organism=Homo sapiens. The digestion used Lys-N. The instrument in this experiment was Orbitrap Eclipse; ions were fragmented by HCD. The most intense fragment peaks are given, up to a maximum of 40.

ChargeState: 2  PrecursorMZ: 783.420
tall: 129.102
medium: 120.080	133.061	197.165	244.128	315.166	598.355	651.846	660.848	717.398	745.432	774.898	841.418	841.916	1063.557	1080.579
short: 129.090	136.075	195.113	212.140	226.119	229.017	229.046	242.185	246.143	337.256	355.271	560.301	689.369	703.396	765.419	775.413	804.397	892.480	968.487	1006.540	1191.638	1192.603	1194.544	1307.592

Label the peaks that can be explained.
133.061 -> y1 +N | 246.143 -> y2 +L | 560.301 -> y5 +GKE | 968.487 -> y8 +FFN | 242.185 -> b2 +KL | 355.271 -> b3 +L | 598.355 -> b5 +QD | 745.432 -> b6 +F | 892.480 -> b7 +F | 1006.540 -> b8 +N | 1063.557 -> b9 +G | 1191.638 -> b10 +K | 660.848 -> b11^2 +E | 717.398 -> b12^2 +L | 804.397 -> y7-17 | 1194.544 -> y10-17 | 337.256 -> b3-18 | 651.846 -> b11-18^2 | 774.898 -> precursor-17^2 | 315.166 -> internal GKE | 120.080 -> Imm-F

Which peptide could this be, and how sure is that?
KLLQDFFNGKELN
ID confidence: firm, 99%
Lower-ranked matches: none

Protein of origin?
Heat shock-related 70 kDa protein 2 (HSPA2, P54652), residues 351 to 363 (not unique: other genes encoding it, 2).

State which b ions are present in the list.
b2, b3, b5, b6, b7, b8, b9, b10, b11 and b12.